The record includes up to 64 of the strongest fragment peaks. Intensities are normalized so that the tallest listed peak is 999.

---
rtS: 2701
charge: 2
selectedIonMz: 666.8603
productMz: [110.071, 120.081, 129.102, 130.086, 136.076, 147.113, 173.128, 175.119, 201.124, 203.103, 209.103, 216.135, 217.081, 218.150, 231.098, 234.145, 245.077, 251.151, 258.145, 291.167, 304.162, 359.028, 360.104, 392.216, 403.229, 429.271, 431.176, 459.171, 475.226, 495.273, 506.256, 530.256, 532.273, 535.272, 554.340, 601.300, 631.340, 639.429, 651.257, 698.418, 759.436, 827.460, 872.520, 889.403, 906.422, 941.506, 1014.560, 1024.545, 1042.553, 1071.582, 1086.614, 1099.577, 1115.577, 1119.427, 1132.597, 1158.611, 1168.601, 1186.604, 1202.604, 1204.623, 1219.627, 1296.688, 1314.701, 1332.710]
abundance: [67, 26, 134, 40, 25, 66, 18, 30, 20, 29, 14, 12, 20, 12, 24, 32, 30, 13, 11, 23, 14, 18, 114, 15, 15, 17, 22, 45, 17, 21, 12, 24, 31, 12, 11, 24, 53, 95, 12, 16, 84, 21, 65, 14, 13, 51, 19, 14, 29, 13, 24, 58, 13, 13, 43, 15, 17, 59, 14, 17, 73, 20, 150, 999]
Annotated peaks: 129.102 (y1-H2O), 130.086 (y1-NH3), 147.113 (y1), 173.128 (a2), 201.124 (b2), 216.135 (y2-H2O), 234.145 (y2), 291.167 (y3), 392.216 (y4), 506.256 (y5), 698.418 (b6), 827.460 (b7), 889.403 (y8-NH3), 906.422 (y8), 941.506 (b8), 1014.560 (a9), 1024.545 (b9-H2O), 1042.553 (b9), 1071.582 (a10), 1099.577 (b10), 1115.577 (y10-NH3), 1132.597 (y10), 1158.611 (a11), 1168.601 (b11-H2O), 1186.604 (b11), 1202.604 (y11-NH3), 1219.627 (y11), 1332.710 (parent)
Candidates, best first:
#1 LSLIRDENTGSK [firm]
Chemical formula: C55H97N17O21 | Calculated mass: 1331.7045 Da | Matched intensity: 60% | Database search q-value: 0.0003 | Precursor neutral mass: 1331.706 Da | Residues whose order the peaks leave open: R5-D6

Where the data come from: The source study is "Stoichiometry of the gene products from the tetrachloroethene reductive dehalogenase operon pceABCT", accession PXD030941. Cleaved with trypsin. Data were collected on Orbitrap Exploris 480.